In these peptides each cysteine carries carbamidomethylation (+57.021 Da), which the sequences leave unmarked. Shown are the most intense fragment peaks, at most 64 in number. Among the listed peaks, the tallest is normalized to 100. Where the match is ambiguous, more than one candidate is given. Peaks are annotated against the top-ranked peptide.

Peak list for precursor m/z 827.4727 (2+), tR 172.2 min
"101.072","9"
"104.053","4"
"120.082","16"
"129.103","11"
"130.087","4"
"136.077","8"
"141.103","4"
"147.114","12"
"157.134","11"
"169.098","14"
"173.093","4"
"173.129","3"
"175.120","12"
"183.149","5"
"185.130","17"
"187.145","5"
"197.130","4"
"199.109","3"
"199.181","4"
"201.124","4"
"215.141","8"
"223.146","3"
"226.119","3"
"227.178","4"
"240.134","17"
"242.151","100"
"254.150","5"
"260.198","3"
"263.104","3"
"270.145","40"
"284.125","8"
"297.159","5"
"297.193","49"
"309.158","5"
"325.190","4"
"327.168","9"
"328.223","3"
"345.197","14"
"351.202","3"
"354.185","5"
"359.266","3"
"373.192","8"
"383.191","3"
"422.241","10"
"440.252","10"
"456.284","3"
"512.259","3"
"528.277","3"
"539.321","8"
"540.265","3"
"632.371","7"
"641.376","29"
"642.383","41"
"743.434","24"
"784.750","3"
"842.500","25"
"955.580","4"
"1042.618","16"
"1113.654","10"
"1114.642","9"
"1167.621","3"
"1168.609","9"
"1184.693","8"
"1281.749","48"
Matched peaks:
147.114	y1+ +K
260.198	y2+ +I
359.266	y3+ +V
642.383	y6+ +PAD
743.434	y7+ +T
842.500	y8+ +V
955.580	y9+ +L
1042.618	y10+ +S
1113.654	y11+ +A
1184.693	y12+ +A
1281.749	y13+ +P
641.376	y13++
185.130	b2+ +IA
242.151	b3+ +G
373.192	b4+ +M
129.103	y1-H2O+
130.087	y1-NH3+
456.284	y4-H2O+
632.371	y13-H2O++
157.134	a2+
345.197	a4+
141.103	int PA-CO
169.098	int PA
173.129	int SL-CO
199.109	int TP
201.124	int SL
240.134	int PAA
270.145	int TPA
284.125	int PAD
327.168	int PAAS
383.191	int PADV
440.252	int PAASL
539.321	int PAASLV
104.053	imm. M
Best hit: IAGMPAASLVTPADVIK
Probability correct: 99%
Precursor mass error: +8.3 ppm; Share of listed intensity explained: 72%; Taxon: Homo sapiens; Observed mass: 1652.931 Da; Residues whose order the peaks leave open: I1-A2, P12-D14

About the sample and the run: Species: Homo sapiens. The sample: method: Q Exactive, LC-MS/MS. The method of fragmentation was HCD.